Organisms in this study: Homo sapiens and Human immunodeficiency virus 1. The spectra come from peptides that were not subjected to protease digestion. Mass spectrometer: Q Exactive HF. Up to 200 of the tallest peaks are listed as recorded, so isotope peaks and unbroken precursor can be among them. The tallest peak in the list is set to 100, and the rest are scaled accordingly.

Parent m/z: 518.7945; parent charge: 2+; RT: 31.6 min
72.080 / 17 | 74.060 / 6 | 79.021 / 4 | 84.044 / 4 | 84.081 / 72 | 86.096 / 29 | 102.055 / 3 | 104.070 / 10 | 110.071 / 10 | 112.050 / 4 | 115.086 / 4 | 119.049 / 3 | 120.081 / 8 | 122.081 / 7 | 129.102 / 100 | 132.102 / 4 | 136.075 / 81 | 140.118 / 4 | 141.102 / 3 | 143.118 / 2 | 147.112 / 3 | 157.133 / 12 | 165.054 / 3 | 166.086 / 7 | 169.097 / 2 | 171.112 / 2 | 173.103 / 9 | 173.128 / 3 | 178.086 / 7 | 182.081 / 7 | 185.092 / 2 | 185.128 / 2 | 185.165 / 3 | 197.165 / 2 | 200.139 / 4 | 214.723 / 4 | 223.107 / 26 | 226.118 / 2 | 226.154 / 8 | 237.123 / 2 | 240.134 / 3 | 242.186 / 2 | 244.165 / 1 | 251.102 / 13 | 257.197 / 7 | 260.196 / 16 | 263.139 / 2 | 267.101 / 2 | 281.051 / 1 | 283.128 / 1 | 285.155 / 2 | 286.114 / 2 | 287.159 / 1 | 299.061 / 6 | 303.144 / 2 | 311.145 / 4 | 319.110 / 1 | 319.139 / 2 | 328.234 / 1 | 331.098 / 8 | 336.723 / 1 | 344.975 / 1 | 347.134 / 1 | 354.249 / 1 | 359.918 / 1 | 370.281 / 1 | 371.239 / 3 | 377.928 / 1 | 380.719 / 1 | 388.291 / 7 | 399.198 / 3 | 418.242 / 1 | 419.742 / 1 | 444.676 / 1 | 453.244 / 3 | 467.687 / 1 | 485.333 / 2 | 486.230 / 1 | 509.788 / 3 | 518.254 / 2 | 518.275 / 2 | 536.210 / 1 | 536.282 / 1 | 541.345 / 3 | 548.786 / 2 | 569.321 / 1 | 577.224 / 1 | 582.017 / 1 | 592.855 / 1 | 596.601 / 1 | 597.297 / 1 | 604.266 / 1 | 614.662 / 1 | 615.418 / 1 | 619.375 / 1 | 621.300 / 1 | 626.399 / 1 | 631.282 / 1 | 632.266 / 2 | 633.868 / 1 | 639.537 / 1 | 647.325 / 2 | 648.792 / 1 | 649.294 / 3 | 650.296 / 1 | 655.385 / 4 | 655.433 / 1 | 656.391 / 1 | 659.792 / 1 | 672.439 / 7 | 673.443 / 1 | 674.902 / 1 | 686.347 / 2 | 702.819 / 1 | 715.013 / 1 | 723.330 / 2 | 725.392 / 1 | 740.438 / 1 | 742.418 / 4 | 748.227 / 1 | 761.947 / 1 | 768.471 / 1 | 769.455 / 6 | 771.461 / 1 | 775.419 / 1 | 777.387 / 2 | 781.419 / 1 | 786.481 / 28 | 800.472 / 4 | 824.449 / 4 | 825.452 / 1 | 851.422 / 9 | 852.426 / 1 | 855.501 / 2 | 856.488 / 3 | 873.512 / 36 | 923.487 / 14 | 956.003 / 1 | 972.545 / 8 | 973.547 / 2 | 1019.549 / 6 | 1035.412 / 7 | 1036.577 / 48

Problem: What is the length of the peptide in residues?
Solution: The peptide is 9 residues long.

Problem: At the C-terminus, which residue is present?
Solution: Leucine or isoleucine [L/I].

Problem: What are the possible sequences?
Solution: YSNGNIKKL - secure

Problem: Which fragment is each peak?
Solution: immonium Y (136.075), immonium K-NH3 (84.081), p (1036.577), y8 (873.512), immonium L/I (86.096), y7 (786.481), a2 (223.107), y2 (260.196), b2 (251.102), y3 (388.291), y6 (672.439), y7-NH3 (769.455), y1 (132.102), p-H2O(2+) (509.788), b8(2+) (453.244), b6 (649.294), y8-NH3 (856.488), int NGNI (399.198), y2-H2O (242.186), y8-H2O (855.501), b6-NH3 (632.266), int GNI (285.155), int NGN (286.114), b7 (777.387), y5 (615.418), y3-H2O (370.281), b5 (536.210), y6(2+) (336.723), b3-H2O (347.134), a6 (621.300), b6-H2O (631.282), b6 13C (650.296), y6 13C (673.443)

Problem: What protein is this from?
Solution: Glucocorticoid receptor (NR3C1, P04150, Homo sapiens), residues 764 to 772.

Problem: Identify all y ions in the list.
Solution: y1, y2, y3, y5, y6, y7 and y8.